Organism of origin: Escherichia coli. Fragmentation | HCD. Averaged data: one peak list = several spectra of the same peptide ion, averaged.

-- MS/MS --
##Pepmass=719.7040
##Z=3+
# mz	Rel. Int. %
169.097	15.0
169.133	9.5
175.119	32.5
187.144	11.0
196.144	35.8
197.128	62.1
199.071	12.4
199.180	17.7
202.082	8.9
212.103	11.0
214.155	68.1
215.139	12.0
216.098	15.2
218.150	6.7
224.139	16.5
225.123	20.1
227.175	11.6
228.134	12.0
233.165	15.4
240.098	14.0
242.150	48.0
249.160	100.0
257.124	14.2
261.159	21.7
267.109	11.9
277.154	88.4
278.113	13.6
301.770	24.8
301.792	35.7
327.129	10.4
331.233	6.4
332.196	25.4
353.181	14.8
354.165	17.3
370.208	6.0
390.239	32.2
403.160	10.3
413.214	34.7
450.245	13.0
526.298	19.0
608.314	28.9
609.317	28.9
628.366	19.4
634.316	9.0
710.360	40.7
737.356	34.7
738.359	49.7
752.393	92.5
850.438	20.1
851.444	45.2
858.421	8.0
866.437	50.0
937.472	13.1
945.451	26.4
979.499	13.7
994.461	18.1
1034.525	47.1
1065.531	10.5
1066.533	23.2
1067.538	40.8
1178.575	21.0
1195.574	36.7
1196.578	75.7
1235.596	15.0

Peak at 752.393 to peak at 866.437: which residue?
With a residue mass of 114.043, asparagine (N) matches the gap of 114.044.

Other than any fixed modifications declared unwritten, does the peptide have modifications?
Yes, it has oxidation on F7.

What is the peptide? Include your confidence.
YLLLQQF(+15.99)SNPANPEIHEK
Confidence: 99%
Not ruled out: -

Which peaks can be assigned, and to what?
413.21: y_3, 526.30: y_4, 752.39: y_6, 866.44: y_7, 937.47: y_8, 1034.53: y_9, 1235.60: y_11, 277.15: b_2, 390.24: b_3, 249.16: a_2, 370.21: int(LQQ)

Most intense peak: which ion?
The signal at m/z 249.160 is annotated a_2: the first 2 residues (YL), charge 1+, minus CO.

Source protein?
Cysteine synthase A (cysK, P0ABK5), residues 138 to 155.